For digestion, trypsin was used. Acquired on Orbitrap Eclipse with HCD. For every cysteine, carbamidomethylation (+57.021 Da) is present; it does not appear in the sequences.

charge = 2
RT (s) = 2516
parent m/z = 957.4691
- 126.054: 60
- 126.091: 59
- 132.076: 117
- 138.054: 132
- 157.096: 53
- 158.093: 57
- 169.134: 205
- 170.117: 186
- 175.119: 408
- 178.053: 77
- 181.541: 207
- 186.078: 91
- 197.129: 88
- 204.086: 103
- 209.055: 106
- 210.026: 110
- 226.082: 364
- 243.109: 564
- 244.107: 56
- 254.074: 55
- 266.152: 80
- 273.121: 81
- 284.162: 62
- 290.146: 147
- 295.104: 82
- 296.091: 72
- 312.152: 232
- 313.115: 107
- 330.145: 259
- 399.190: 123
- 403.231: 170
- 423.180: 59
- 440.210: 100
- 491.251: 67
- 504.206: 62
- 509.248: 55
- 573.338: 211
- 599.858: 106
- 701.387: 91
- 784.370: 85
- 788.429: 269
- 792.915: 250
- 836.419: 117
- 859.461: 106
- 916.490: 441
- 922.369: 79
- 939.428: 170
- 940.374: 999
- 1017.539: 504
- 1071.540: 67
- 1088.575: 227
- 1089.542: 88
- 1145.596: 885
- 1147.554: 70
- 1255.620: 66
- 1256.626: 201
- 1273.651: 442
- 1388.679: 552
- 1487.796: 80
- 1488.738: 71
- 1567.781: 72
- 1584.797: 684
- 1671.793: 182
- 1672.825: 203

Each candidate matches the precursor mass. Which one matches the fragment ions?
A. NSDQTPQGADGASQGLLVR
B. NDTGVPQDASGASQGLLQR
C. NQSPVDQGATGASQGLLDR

Option C, NQSPVDQGATGASQGLLDR.

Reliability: 0.99
Peak assignments: 158.093 (y1-NH3); 169.134 (int. PV-CO); 175.119 (y1); 197.129 (int. PV); 226.082 (b2-NH3); 243.109 (b2); 266.152 (int. SPV-H2O); 273.121 (y2-NH3); 284.162 (int. SPV); 290.146 (y2); 313.115 (b3-NH3); 330.145 (b3); 399.190 (int. SPVD); 403.231 (y3); 573.338 (y5); 701.387 (y6); 788.429 (y7); 792.915 (y16++); 836.419 (y17++); 859.461 (y8); 916.490 (y9); 1017.539 (y10); 1071.540 (y11-NH3); 1088.575 (y11); 1145.596 (y12); 1256.626 (y13-NH3); 1273.651 (y13); 1388.679 (y14); 1567.781 (y16-NH3); 1584.797 (y16)